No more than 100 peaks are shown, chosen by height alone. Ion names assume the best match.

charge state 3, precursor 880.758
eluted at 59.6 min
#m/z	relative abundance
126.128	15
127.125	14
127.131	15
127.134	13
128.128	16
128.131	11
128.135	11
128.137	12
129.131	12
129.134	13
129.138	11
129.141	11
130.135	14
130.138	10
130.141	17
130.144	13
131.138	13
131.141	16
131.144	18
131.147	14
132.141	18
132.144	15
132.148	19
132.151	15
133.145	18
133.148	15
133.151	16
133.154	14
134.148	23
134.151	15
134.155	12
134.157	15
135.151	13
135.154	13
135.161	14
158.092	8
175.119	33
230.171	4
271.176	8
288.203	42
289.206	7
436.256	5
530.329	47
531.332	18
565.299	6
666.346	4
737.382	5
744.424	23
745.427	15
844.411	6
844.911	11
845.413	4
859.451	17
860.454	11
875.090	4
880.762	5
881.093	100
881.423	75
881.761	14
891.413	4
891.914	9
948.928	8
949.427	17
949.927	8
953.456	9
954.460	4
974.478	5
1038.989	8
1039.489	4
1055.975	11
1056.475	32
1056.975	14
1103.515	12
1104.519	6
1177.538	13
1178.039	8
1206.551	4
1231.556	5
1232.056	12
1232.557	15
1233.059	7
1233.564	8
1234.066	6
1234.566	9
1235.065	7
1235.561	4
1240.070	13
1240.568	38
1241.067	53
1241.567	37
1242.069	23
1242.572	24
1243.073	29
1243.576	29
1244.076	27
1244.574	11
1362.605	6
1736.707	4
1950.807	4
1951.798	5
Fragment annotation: 126.128: reporter, 127.125: reporter, 127.131: reporter, 127.134: reporter, 128.128: reporter, 128.131: reporter, 128.135: reporter, 128.137: reporter, 129.131: reporter, 129.134: reporter, 129.138: reporter, 129.141: reporter, 130.135: reporter, 130.138: reporter, 130.141: reporter, 130.144: reporter, 131.138: reporter, 131.141: reporter, 131.144: reporter, 131.147: reporter, 132.141: reporter, 132.144: reporter, 132.148: reporter, 132.151: reporter, 133.145: reporter, 133.148: reporter, 133.151: reporter, 133.154: reporter, 134.148: reporter, 134.151: reporter, 134.155: reporter, 134.157: reporter, 135.151: reporter, 135.154: reporter, 135.161: reporter, 158.092: y1-NH3, 175.119: y1, 271.176: y2-NH3, 288.203: y2, 289.206: y2 13C, 436.256: b1, 530.329: y4, 531.332: y4 13C, 565.299: b2, 666.346: b3, 737.382: b4, 744.424: y6, 745.427: y6 13C, 844.411: y14²⁺, 844.911: y14²⁺ 13C, 845.413: y14²⁺ 13C2, 859.451: y7, 860.454: y7 13C, 875.090: precursor-NH3³⁺, 880.762: precursor³⁺, 891.413: b13²⁺, 891.914: b13²⁺ 13C, 948.928: b14²⁺, 953.456: b6, 954.460: b6 13C, 974.478: y8, 1055.975: b16²⁺, 1103.515: y9, 1104.519: y9 13C
Match: [+304.2071]-METASELGREEEDDVDLELR
Assignment confidence: 99%
Mods: a TMTpro tag on the N-terminus
Formula: C102[13C]7H179N27[15N]2O44S
Calculated mass: 2639.2557 Da
Bond coverage: 12 of 19
Source protein: Pre-mRNA-splicing factor SYF1 (XAB2, Q9HCS7)
Species: Homo sapiens
Residues the ladder does not order: S5-E6, L7-E11, V15-D16, L17-E18

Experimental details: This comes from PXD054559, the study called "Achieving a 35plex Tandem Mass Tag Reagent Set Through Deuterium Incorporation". Biological source: Homo sapiens. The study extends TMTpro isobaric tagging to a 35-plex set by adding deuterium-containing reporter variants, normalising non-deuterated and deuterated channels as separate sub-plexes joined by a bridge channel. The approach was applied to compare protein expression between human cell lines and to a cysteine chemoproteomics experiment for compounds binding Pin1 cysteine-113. Sample details: material: cells. Proteins were digested with trypsin. Frag. method: HCD.